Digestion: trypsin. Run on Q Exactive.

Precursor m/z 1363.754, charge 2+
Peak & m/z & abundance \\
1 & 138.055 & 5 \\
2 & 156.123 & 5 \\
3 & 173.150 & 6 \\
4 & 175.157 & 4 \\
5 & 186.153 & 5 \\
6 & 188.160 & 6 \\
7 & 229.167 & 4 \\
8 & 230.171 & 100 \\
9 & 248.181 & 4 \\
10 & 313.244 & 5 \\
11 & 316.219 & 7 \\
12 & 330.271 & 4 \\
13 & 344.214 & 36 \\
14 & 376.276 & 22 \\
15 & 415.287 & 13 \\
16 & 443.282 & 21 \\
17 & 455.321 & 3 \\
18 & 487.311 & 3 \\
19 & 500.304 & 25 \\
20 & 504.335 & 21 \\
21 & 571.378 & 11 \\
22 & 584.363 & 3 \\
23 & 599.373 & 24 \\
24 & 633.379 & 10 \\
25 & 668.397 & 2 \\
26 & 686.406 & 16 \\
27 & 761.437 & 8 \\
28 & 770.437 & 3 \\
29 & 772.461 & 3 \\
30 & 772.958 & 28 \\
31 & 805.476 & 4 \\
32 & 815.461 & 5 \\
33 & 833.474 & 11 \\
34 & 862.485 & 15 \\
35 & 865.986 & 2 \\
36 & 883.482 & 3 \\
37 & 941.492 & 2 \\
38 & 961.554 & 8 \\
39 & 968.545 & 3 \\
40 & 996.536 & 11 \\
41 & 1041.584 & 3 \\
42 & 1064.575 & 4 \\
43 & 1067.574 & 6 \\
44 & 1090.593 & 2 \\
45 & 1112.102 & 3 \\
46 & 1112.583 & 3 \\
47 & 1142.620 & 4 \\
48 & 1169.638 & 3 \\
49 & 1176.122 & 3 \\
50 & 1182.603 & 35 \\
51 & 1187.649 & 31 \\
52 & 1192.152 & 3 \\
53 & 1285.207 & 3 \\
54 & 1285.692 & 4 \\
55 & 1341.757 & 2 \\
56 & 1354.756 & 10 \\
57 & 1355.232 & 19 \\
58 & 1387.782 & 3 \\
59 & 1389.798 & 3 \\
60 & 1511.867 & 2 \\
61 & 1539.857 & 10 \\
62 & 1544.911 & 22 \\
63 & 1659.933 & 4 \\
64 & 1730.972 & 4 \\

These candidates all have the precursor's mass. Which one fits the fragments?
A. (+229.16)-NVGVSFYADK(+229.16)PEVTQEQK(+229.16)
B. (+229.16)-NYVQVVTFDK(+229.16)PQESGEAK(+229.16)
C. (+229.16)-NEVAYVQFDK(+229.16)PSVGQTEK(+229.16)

(+229.16)-NVGVSFYADK(+229.16)PEVTQEQK(+229.16) (A). The b and y ions that match come to 29 for A, 6 for B and 5 for C.

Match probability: 0.99
What each peak is: 230.171: tag ion, 316.219: a1, 344.214: b1, 376.276: y1, 415.287: a2, 443.282: b2, 455.321: int K(+229.16)P, 487.311: y2-NH3, 500.304: b3, 504.335: y2, 571.378: a4, 584.363: int K(+229.16)PE, 599.373: b4, 633.379: y3, 668.397: b5-H2O, 686.406: b5, 761.437: y4, 770.437: b10++, 772.958: y9++, 805.476: a6, 815.461: b6-H2O, 833.474: b6, 862.485: y5, 865.986: y11++, 883.482: b12++, 961.554: y6, 968.545: a7, 996.536: b7, 1064.575: y14++, 1067.574: b8, 1090.593: y7, 1142.620: y16++, 1169.638: y8-H2O, 1176.122: b17++, 1182.603: b9, 1187.649: y8, 1192.152: y17++, 1354.756: parent-H2O++, 1355.232: parent-NH3++, 1511.867: a10, 1539.857: b10, 1544.911: y9, 1659.933: y10, 1730.972: y11